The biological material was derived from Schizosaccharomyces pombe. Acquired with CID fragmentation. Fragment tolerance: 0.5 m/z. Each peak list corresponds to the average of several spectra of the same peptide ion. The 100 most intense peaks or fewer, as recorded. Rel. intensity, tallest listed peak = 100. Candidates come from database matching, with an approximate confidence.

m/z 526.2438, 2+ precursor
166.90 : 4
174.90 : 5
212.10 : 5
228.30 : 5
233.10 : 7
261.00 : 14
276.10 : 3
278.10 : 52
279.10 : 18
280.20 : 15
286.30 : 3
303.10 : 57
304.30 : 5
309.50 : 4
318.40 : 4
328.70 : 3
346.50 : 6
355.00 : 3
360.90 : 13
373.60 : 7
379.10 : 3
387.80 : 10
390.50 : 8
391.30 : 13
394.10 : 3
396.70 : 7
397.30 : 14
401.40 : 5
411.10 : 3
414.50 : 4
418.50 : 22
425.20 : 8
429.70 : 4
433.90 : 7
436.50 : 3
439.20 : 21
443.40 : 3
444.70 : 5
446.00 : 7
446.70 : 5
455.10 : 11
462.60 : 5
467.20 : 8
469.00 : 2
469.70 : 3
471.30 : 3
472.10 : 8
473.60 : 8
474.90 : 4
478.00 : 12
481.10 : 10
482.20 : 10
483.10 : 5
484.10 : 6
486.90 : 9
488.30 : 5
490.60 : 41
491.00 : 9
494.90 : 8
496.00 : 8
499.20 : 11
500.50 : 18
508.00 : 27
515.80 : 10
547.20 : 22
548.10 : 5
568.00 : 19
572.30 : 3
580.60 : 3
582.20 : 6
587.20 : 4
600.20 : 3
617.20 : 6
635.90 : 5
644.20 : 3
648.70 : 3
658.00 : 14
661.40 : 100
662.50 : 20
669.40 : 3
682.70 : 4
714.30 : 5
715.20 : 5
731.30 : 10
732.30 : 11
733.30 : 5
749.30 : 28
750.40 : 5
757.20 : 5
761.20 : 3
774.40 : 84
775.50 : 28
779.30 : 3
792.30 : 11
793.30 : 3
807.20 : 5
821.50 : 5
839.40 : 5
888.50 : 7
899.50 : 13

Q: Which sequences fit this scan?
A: YNINEDQR
Confidence: 99%

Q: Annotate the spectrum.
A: 661.40 y5; 774.40 y6; 303.10 y2; 278.10 b2; 749.30 b6; 775.50 y6 isotope; 547.20 y4; 662.50 y5 isotope; 261.00 b2-NH3; 391.30 b3; 732.30 b6-NH3; 387.80 y6²⁺; 731.30 b6-H2O; 888.50 y7; 548.10 y4 isotope; 488.30 b4-NH3; 750.40 b6 isotope; 733.30 b6-NH3 isotope

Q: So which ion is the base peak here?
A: m/z 661.40 = y5; the last 5 residues (NEDQR), charge 1+.

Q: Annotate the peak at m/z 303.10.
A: The peak at m/z 303.10 is the ion y2, which here means the last 2 residues (QR), charge 1+.

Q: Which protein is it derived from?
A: Protein dop1 (dop1, Q9C0Z4), residues 755 to 762.

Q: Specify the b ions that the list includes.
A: b2, b3 and b6.